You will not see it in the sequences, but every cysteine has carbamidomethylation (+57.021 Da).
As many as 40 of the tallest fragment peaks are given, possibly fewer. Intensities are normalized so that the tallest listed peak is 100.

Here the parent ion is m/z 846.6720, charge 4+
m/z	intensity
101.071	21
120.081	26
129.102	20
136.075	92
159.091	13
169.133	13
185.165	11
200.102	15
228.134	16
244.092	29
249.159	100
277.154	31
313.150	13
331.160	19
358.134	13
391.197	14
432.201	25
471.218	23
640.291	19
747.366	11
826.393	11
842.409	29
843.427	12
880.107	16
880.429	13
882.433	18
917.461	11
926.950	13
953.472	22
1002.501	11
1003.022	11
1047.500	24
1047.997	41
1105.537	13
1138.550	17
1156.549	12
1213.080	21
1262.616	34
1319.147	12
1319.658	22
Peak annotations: imm Y at 136.08, internal-IN at 228.13, internal-NE at 244.09, a2 at 249.16, b2 at 277.15, internal-NEN at 358.13, b3 at 391.20, internal-INEN at 471.22, b6 at 747.37, p-NH3^4 at 842.41, b7-NH3 at 843.43, y25^3 at 917.46, y17^2 at 926.95, y20^2 at 1105.54, y11 at 1138.55, y22^2 at 1213.08, y23^2 at 1262.62, y24^2 at 1319.15, y24^2 M+1 at 1319.66
Top candidate: YINENLIVNTDELGRDCLIN(+0.98)AAKTSMSSKI
Assignment confidence: high
Competing matches: n/a
Elemental formula: C143H239N39O51S2; Calculated monoisotopic mass: 3382.6749 Da; From protein: T-complex protein 1 subunit alpha (TCP1, P17987); Protein positions: 131-160; Observed mass: 3382.659 Da

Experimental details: Sampled organism(s): Homo sapiens. Sample details: extract: K-GG peptide immunoprecipitation; dose: 15 mg protein input. Peptide fragmentation: HCD.